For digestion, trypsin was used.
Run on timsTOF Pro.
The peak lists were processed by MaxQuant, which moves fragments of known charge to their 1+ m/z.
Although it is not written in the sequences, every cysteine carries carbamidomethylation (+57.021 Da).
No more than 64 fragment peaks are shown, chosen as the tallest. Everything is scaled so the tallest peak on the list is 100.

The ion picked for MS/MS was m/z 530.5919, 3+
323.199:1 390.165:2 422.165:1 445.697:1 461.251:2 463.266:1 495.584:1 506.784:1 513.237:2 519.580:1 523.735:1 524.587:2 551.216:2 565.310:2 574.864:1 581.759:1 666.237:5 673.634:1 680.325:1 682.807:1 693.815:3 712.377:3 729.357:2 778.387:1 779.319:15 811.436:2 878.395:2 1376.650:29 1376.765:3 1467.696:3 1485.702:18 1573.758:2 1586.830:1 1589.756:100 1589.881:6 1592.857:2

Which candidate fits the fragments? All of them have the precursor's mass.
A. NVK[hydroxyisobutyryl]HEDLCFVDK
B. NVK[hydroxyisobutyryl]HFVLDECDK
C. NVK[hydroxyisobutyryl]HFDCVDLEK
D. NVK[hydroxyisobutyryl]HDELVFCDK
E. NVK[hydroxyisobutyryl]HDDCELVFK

B, that is, NVK[hydroxyisobutyryl]HFVLDECDK. b and y ions with a match: 4 for A, 12 for B, 6 for C, 6 for D and 5 for E.

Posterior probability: 90%
Annotated peaks:
y3	422.165
y4	551.216
y5	666.237
y6	779.319
y6^2+	390.165
y7	878.395
y8^2+	513.237
y9^2+	581.759
y10	1376.650
b4	565.310
b5	712.377
b6	811.436
y10-NH3^2+	680.325
y11-H2O^2+	729.357
prec-H2O^3+	524.587
prec	1589.756